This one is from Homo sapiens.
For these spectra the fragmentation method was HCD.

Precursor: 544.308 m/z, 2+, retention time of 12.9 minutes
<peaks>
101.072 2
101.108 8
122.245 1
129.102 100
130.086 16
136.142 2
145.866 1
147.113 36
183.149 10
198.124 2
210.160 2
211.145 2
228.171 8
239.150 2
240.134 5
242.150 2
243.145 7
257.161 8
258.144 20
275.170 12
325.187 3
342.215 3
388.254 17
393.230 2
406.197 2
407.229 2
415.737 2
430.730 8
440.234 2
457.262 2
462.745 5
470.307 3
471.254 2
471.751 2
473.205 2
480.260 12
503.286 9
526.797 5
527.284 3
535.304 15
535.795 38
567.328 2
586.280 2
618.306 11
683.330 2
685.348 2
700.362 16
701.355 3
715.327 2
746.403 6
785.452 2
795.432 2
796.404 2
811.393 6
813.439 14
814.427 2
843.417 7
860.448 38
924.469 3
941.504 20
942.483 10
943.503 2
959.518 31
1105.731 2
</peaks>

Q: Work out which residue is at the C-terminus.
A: K, that is, lysine.

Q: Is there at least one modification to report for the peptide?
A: Modifications to report: none.

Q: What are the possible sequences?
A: KVNKDDIQK
How sure: confident, 99%

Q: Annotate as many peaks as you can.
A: 101.072 (immonium Q) | 101.108 (a1) | 129.102 (y1-H2O) | 130.086 (y1-NH3) | 147.113 (y1) | 210.160 (b2-H2O) | 211.145 (b2-NH3) | 228.171 (b2) | 242.150 (internal IQ) | 243.145 (internal NK) | 257.161 (y2-H2O) | 258.144 (y2-NH3) | 275.170 (y2) | 325.187 (b3-NH3) | 342.215 (b3) | 388.254 (y3) | 407.229 (b7 2+) | 430.730 (y7 2+) | 462.745 (b8-NH3 2+) | 470.307 (b4) | 471.254 (b8 2+) | 471.751 (y8-NH3 2+) | 480.260 (y8 2+) | 503.286 (y4) | 535.304 (parent-H2O 2+) | 535.795 (parent-NH3 2+) | 567.328 (b5-H2O) | 618.306 (y5) | 683.330 (b6-NH3) | 700.362 (b6) | 746.403 (y6) | 785.452 (a7) | 795.432 (b7-H2O) | 813.439 (b7) | 843.417 (y7-NH3) | 860.448 (y7) | 924.469 (b8-NH3) | 941.504 (b8) | 942.483 (y8-NH3) | 959.518 (y8)

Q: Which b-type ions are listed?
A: b2, b3, b4, b6, b7 and b8.

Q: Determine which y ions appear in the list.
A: y1, y2, y3, y4, y5, y6, y7 and y8.